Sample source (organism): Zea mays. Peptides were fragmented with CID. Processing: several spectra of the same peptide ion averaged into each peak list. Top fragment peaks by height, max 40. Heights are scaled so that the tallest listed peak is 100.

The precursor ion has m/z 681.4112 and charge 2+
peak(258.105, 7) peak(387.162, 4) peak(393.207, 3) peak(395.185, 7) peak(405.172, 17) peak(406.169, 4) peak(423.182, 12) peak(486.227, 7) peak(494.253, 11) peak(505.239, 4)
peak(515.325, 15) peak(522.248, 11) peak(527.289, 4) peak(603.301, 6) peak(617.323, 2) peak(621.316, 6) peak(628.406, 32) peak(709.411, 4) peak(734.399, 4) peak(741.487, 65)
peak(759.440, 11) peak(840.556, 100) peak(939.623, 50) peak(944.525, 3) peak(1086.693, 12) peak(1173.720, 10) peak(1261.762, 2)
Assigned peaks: 515.33 y4; 628.41 y5 +I; 741.49 y6 +L; 840.56 y7 +V; 939.62 y8 +V; 1086.69 y9 +F; 1173.72 y10 +S; 423.18 b4; 522.25 b5 +V; 621.32 b6 +V; 734.40 b7 +L; 258.11 b3-H2O; 405.17 b4-H2O; 603.30 b6-H2O; 395.19 a4; 494.25 a5; 406.17 b4-H2O 13C
Candidate: TSSFVVLINLLR (99%)
Chemical formula: C63H108N16O17
Calculated monoisotopic mass: 1360.8078 Da
Matched intensity: 89%
Bonds covered: 7 of 11